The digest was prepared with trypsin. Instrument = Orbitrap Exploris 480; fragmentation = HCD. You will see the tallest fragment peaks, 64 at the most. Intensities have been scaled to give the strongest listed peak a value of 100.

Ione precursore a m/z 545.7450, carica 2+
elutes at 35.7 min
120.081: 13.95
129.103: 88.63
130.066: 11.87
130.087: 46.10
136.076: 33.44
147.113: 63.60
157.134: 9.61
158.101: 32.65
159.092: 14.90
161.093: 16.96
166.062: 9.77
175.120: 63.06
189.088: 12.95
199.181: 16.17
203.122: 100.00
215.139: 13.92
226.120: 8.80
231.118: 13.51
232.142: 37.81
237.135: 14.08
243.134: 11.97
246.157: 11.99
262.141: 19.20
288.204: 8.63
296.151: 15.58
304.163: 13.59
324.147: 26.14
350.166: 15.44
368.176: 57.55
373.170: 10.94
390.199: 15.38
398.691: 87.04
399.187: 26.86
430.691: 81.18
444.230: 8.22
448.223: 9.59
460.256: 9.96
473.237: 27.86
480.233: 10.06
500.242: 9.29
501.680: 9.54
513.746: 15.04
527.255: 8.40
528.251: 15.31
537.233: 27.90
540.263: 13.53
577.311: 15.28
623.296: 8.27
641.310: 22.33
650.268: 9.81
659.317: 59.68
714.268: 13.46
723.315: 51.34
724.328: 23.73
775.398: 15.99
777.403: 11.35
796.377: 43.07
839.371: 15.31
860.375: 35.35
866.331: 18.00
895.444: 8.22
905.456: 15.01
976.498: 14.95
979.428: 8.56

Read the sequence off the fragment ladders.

The neutral mass is 1089.475 Da for the 2+ precursor at m/z 545.7450.

y ions read from the C-terminal end; the starting point is water plus a proton (19.018):
y1 147.113: +128.095 = K
y2 262.141: +115.028 = D
y3 390.199: +128.058 = Q
y4 537.233: +147.034 = M(+15.99)
y5 723.315: +186.082 = W
y6 860.375: +137.060 = H
Going from the last y ion to the whole peptide (MH+): 230.11 = possibly E + T, or M + V

From the N-terminus, the b series, with one proton (1.007) as its origin:
b2 231.118: +230.111 = possibly M + V
b3 368.176: +137.058 = H

So far the sequence reads [230.111 Da]HWM(ox)QDK, with masses in place of the unread parts.

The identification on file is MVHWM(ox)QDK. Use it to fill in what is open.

230.111: MV, 230.109 by calculation
The whole peptide comes to 1089.474 Da, against 1089.475 measured.

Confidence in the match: very strong, 99%
Assigned peaks: y1 147.11, y2 262.14, y3 390.20, y4 537.23, y5 723.32, y6 860.38, y6²⁺ 430.69, b2 231.12, b3 368.18, y1-H2O 129.10, y1-NH3 130.09, y3-NH3 373.17, y4-CH4SO 473.24, y5-CH4SO 659.32, y6-CH4SO 796.38, y6-CH4SO²⁺ 398.69, y7-CH4SO 895.44, b3-H2O 350.17, a2 203.12, precursor-CH4SO²⁺ 513.75, immonium W 159.09